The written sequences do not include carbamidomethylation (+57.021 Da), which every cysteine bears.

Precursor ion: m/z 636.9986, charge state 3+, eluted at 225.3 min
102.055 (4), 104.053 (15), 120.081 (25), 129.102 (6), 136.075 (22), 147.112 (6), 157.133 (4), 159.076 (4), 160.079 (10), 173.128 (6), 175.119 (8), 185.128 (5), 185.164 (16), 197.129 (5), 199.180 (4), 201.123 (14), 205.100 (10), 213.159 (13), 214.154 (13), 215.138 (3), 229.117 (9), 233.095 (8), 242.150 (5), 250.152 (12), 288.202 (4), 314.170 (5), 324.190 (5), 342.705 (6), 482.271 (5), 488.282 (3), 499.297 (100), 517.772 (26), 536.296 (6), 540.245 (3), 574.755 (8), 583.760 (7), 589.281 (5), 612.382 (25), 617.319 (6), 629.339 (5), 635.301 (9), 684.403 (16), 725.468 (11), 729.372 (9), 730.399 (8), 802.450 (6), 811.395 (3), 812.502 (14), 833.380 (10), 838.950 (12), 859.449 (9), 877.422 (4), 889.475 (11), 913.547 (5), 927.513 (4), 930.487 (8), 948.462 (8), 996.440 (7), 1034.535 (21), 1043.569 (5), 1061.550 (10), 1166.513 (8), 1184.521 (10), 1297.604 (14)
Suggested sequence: MTLDRSEYTSLIPNLR, 0.99
Modifications: none
Elemental formula: C82H137N23O27S
Precursor mass error: -1.8 ppm
Backbone bonds with an ion: 10 of 15
Organism: Homo sapiens
Observed mass: 1907.974 Da
Order not fixed by the main ion series: L3-E7, P13-N14
Interpreted peaks: 499.30: y4 | 612.38: y5 | 136.08: Y immonium | 104.05: M immonium | 812.50: y7 | 201.12: int(SL) | 1297.60: b11 | 838.95: y14^2+ | 250.15: y4^2+ | 725.47: y6 | 889.48: y15^2+ | 1184.52: b10 | 205.10: a2 | 833.38: b7 | 229.12: int(LD) | 1166.51: b10-18 | 175.12: y1 | 233.10: b2 | 996.44: b8 | 583.76: b10-18^2+ | 173.13: int(SL-28) | 913.55: y8 | 482.27: y4-17 | 197.13: int(TL-18) | 288.20: y2 | 102.06: E immonium | 215.14: int(TL) | 811.40: b14^2+ | 540.25: b9-18^2+

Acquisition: Species of origin: Homo sapiens. The protein sample was treated with trypsin for digestion. Fragmentation used: HCD.